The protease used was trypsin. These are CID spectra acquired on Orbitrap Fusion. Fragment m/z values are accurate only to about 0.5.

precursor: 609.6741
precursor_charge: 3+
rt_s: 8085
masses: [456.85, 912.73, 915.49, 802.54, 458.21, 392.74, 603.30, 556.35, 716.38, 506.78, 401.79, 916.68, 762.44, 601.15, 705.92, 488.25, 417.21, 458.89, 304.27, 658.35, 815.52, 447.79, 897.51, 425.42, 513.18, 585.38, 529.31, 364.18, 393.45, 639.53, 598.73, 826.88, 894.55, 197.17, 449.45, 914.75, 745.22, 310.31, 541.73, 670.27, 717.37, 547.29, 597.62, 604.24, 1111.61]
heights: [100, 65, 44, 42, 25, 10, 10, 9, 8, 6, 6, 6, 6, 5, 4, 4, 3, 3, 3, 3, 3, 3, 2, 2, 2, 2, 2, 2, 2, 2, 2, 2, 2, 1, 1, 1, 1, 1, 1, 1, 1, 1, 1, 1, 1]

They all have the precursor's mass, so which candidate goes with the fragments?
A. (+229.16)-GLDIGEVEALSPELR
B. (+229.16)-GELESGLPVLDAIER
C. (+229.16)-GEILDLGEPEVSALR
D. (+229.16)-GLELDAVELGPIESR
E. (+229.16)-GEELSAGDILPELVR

(+229.16)-GELESGLPVLDAIER, choice B. Matched ions (b and y): 5 for A, 18 for B, 2 for C, 3 for D and 7 for E.

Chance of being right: 99%
Fragment annotation: 304.27: y2, 392.74: b6-H2O++, 401.79: b6++, 417.21: y3, 447.79: y8-H2O++, 456.85: y8++, 458.21: b7++, 488.25: y4, 506.78: b8++, 529.31: b3, 556.35: b9++, 603.30: y5, 604.24: y5 isotope, 658.35: b4, 705.92: b12++, 716.38: y6, 717.37: y6 isotope, 802.54: b6, 815.52: y7, 897.51: b7-H2O, 915.49: b7, 916.68: b7 isotope, 1111.61: b9